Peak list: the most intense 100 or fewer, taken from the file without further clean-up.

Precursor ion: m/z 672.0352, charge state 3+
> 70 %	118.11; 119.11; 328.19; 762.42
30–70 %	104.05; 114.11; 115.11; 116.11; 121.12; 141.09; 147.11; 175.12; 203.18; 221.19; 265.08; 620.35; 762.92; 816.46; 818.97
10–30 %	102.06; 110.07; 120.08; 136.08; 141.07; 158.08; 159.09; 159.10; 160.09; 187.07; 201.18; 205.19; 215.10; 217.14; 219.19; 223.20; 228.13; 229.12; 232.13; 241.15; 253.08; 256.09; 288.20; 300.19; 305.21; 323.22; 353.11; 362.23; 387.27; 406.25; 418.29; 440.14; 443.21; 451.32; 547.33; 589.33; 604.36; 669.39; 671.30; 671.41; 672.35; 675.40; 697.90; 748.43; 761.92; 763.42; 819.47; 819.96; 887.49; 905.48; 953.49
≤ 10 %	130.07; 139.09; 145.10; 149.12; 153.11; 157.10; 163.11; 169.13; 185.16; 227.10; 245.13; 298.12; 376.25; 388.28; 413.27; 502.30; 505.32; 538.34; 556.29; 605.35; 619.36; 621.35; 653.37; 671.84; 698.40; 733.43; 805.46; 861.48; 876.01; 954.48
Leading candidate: [+304.2054]-TVDLGDK[+304.2054]GEIIMD
Confidence: 0.99
Mods: an iTRAQ 8-plex tag on the N-terminus and an iTRAQ 8-plex tag on K7
Formula: C73[13C]14H148N20[15N]2O29S
Mass error: -3.8 ppm
Intensity explained: 45%
Backbone bonds with an ion: 10 of 12
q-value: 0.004
Protein: Endoribonuclease-like protein (C7M84_000958, A0A423TV46)
Location: 274-286
Species: Penaeus vannamei
Measured neutral mass: 2013.084 Da
Residues whose order the peaks leave open: G5-D6, M12-D13
Annotation: 102.06 = Imm-E, 104.05 = Imm-M, 114.11 = reporter, 115.11 = reporter, 116.11 = reporter, 118.11 = reporter, 119.11 = reporter, 121.12 = reporter, 265.08 = y2, 328.19 = VDL internal, 406.25 = b1, 505.32 = b2, 605.35 = GDK[+304.2054] internal, 620.35 = b3, 621.35 = b3 isotope, 669.39 = b7++, 697.90 = b8++, 698.40 = b8++ isotope, 733.43 = b4, 762.42 = b9++, 762.92 = b9++ isotope, 763.42 = b9++ 2nd isotope, 818.97 = b10++, 819.47 = b10++ isotope, 819.96 = b10++ 2nd isotope, 905.48 = b6

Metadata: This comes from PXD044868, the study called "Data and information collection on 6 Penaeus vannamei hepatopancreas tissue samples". Sample origin: Penaeus vannamei. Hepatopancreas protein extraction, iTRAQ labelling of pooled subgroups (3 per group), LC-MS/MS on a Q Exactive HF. The sample: material: hepatopancreas; treatment: white spot syndrome virus infection; time: 12 h post infection. Protease used: trypsin. Spectra from Q Exactive HF.